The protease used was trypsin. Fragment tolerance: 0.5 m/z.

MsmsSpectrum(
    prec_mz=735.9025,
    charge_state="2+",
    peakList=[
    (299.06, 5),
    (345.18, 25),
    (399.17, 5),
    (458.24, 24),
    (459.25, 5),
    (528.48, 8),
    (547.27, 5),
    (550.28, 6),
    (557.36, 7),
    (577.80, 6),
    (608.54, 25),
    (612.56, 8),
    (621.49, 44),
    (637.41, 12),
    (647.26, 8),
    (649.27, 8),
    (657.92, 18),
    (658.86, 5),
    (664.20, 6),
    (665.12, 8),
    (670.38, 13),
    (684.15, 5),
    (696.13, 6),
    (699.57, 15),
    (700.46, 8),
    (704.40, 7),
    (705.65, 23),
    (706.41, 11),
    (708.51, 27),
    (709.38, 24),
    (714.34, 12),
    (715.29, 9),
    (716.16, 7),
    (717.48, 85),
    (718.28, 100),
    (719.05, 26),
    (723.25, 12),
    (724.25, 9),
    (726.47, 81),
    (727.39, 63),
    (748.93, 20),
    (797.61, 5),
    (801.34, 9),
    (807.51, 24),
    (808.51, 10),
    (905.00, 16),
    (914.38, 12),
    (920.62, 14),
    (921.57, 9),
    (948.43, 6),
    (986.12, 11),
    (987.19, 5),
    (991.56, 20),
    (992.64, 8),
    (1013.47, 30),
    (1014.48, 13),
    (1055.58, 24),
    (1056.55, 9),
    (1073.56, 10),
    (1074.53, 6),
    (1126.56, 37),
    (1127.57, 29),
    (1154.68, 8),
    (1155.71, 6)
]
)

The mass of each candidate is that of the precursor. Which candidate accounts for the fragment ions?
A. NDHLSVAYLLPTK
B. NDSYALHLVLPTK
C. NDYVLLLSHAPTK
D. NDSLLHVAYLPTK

B.

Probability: 99%
Fragment matches: 345.18 is y3, 458.24 is y4, 557.36 is y5, 670.38 is y6, 807.51 is y7, 920.62 is y8, 991.56 is y9, 1154.68 is y10, 577.80 is y10 2+, 621.49 is y11 2+, 664.20 is b6, 801.34 is b7, 914.38 is b8, 1013.47 is b9, 1126.56 is b10, 299.06 is b3-H2O, 647.26 is b6-NH3, 726.47 is precursor-H2O 2+, 459.25 is y4 iso1, 808.51 is y7 iso1, 921.57 is y8 iso1, 992.64 is y9 iso1, 1014.48 is b9 iso1, 1127.57 is b10 iso1, 1155.71 is y10 iso1